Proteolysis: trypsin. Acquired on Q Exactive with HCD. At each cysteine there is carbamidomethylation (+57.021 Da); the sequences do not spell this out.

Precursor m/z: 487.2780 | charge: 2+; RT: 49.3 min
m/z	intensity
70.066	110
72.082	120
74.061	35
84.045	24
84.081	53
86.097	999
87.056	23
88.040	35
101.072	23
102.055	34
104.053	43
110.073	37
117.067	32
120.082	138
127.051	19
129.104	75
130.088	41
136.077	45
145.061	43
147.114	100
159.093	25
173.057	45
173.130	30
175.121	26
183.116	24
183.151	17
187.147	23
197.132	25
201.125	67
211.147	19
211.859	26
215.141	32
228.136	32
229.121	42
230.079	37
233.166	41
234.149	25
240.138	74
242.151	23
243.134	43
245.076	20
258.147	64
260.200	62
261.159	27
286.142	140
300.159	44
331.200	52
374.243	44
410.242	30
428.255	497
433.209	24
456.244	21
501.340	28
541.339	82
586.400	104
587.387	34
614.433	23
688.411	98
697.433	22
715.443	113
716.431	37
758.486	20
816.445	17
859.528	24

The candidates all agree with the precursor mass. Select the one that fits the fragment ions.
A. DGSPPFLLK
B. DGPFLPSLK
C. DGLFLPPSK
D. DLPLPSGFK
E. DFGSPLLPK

Candidate C, DGLFLPPSK. Count the b and y ions that match: 3 for A, 3 for B, 9 for C, 2 for D and 1 for E.

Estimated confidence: secure, 99%
Annotation: y1 (147.114), y2 (234.149), y3 (331.200), y4 (428.255), y5 (541.339), y6 (688.411), b2 (173.057), b3 (286.142), b4 (433.209), y1-H2O (129.104), y1-NH3 (130.088), y4-H2O (410.242), a1 (88.040), a2 (145.061), a3 (258.147), internal LP-CO (183.151), internal LP (211.147), imm P (70.066), imm K-NH3 (84.081), imm L/I (86.097), imm F (120.082)